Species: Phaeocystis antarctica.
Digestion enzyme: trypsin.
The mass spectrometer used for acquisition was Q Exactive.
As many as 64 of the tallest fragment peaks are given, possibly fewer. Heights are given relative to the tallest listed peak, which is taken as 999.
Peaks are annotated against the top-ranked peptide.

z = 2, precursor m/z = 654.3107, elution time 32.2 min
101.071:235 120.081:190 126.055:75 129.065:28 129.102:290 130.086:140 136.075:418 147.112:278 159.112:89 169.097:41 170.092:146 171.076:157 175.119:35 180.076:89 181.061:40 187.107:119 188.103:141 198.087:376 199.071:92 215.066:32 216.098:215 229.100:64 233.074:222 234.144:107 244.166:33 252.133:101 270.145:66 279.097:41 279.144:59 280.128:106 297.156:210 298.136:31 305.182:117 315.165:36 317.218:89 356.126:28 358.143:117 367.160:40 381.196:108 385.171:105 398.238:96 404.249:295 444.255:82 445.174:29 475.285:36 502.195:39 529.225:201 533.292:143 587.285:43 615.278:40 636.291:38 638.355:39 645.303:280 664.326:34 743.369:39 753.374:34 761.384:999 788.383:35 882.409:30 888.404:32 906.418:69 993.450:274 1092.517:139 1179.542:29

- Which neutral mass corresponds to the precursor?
  1306.607 Da, which is the difference m/z − 1.00728 multiplied by 2.

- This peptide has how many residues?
  12 residues.

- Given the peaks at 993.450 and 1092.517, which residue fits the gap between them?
  Observed 99.067, residue mass 99.068, matched to valine (V).

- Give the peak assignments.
  101.071 a1
129.102 y1-18
130.086 y1-17
147.112 y1
159.112 internal-SV-28
169.097 internal-SV-18
187.107 internal-SV
188.103 a2
198.087 b2-18
199.071 b2-17
216.098 b2
297.156 b3-18
298.136 b3-17
315.165 b3
317.218 y3
385.171 b4-17
404.249 y4
533.292 y5
645.303 prec-18^2
888.404 y8-18
906.418 y8
993.450 y9
1092.517 y10
1179.542 y11

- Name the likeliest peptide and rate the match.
  1. QSVSEPM(ox)ESGLK - 0.99

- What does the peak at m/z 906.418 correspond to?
  m/z 906.418 is assigned as y8, that is, the last 8 residues (EPMESGLK), charge 1+.

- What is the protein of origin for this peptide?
  ATP synthase subunit alpha (PANT1444_LOCUS12578, A0A7S0HS29), residues 192 to 203.